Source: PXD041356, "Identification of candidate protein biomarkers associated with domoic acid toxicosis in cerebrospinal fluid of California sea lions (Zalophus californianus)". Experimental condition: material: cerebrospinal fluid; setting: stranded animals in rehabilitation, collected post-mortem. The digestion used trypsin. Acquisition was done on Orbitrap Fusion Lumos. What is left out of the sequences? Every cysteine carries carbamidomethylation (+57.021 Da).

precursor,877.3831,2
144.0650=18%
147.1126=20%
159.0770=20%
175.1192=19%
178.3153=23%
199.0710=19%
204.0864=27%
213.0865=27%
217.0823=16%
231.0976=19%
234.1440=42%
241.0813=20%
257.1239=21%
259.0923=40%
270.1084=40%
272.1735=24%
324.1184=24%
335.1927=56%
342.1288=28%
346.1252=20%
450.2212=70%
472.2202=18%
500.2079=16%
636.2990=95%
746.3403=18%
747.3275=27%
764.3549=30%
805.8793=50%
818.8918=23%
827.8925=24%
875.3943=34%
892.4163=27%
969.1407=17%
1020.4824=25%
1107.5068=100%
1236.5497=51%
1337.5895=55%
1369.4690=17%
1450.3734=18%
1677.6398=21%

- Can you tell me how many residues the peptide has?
  Residue count: 15.

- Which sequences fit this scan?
  ASEETESQQQWDTSK, probability 99%

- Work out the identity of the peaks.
  y9 = 1107.5068, y5 = 636.2990, y4 = 450.2212, y3 = 335.1927, y11 = 1337.5895, y10 = 1236.5497, y2 = 234.1440, b3-H2O = 270.1084, EE internal = 259.0923, y7-NH3 = 875.3943, y6 = 764.3549, ET-H2O internal = 213.0865, y6-NH3 = 747.3275, y7 = 892.4163, y8 = 1020.4824, QQ internal = 257.1239, y1 = 147.1126, b2 = 159.0770, EE-H2O internal = 241.0813, SEE internal = 346.1252, ET internal = 231.0976, SE-H2O internal = 199.0710, y6-H2O = 746.3403, SE internal = 217.0823

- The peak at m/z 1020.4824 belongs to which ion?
  What appears at m/z 1020.4824 is y8, namely the last 8 residues (QQQWDTSK), charge 1+.

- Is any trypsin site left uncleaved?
  No.